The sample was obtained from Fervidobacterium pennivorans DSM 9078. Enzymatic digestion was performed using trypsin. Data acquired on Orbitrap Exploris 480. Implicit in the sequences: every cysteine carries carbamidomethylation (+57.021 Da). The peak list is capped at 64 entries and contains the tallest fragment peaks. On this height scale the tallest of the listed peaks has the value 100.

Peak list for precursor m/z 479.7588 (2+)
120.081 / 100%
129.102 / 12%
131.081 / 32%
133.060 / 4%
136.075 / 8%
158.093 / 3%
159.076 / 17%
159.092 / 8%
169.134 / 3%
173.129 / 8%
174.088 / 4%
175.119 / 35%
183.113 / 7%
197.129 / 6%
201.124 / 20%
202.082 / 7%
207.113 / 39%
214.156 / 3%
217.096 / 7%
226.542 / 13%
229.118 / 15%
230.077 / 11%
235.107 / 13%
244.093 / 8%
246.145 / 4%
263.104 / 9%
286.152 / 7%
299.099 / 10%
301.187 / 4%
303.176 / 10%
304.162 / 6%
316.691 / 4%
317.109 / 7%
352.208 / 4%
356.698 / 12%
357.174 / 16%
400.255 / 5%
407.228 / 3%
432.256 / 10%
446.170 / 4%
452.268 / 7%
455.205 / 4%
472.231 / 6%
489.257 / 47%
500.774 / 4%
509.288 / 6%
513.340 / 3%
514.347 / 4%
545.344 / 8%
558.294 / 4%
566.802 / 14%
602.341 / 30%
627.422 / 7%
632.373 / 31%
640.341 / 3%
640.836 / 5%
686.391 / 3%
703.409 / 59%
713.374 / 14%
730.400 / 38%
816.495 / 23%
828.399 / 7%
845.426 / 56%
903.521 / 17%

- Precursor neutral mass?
  Neutral mass: 957.503 Da; formula: (m/z − 1.00728) × 2.

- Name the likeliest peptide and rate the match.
  IDQIWQR 0.99

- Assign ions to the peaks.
  158.093 y1-NH3, 159.092 imm(W), 175.119 y1, 201.124 a2, 229.118 b2, 286.152 y2-NH3, 303.176 y2, 357.174 b3, 472.231 y3-NH3, 489.257 y3, 602.341 y4, 713.374 y5-NH3, 730.400 y5, 828.399 y6-NH3, 845.426 y6
Apparently also in the isolation window: ASFDNSLASLKER (3+, m/z 479.92): 159.076 b2, 304.162 y2, 432.256 y3, 545.344 y4, 632.373 y5, 703.409 y6, 816.495 y7, 903.521 y8